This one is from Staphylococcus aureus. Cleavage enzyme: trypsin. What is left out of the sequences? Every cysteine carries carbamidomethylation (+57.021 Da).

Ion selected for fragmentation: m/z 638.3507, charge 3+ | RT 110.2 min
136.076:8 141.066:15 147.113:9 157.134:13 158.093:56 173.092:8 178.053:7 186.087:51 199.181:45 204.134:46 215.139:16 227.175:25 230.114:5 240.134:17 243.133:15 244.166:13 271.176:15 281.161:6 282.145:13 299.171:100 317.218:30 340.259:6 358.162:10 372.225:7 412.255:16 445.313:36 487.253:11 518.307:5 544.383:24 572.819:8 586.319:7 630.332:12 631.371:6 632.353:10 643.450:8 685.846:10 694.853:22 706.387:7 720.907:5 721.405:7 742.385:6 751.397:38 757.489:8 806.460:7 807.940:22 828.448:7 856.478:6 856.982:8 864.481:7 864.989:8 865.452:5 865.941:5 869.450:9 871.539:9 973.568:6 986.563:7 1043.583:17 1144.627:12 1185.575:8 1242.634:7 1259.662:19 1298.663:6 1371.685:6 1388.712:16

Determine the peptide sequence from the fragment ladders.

Taking the precursor at m/z 638.3507 with its charge of 3+, we get a neutral mass of 1912.030 Da.

y series, read from the C-terminus, beginning at water plus a proton (19.018):
y1 147.113: +128.095 = K
y2 204.134: +57.021 = G
y3 317.218: +113.084 = L/I
y4 445.313: +128.095 = K
y5 544.383: +99.070 = V
y6 643.450: +99.067 = V
y7 757.489: +114.039 = N
y8 871.539: +114.050 = N
y9 986.563: +115.024 = D
y10 1043.583: +57.020 = G
y11 1144.627: +101.044 = T
y12 1259.662: +115.035 = D
y13 1388.712: +129.050 = E
Gap from the last y ion to MH+: 524.33 = a gap (residues unknown)

For the b series, read from the N-terminus and start from a proton (1.007):
b2 186.087: +185.080 = a gap consistent with A + N, or G + Q
b3 299.171: +113.084 = L/I
b4 412.255: +113.084 = L/I

b 412.255 plus y 1388.712 differs from the neutral mass plus two protons by 113.08 = L/I

These singly charged ions give only part of the sequence: [185.080 Da]LLLEDTGDNNVVKLGK. Any L could be I.

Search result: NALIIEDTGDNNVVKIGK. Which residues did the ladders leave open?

NA accounts for the 185.080 gap (calc. 185.080).
The peptide's calculated mass is 1912.027 Da.

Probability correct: 99%
What each peak is: y1 147.11, y2 204.13, y3 317.22, y4 445.31, y5 544.38, y6 643.45, y7 757.49, y8 871.54, y9 986.56, y10 1043.58, y11 1144.63, y11²⁺ 572.82, y12 1259.66, y12²⁺ 630.33, y13 1388.71, y13²⁺ 694.85, y14²⁺ 751.40, y15²⁺ 807.94, y16²⁺ 864.48, b2 186.09, b3 299.17, b4 412.26, y12-NH3 1242.63, y13-NH3 1371.69, y13-H2O²⁺ 685.85, y14-H2O²⁺ 742.39, b3-H2O 281.16, b3-NH3 282.15, a2 158.09, a3 271.18, LI-CO internal 199.18, IE-CO internal 215.14, LI internal 227.18, IE internal 243.13, LII internal 340.26, IED internal 358.16, y16²⁺ 13C 864.99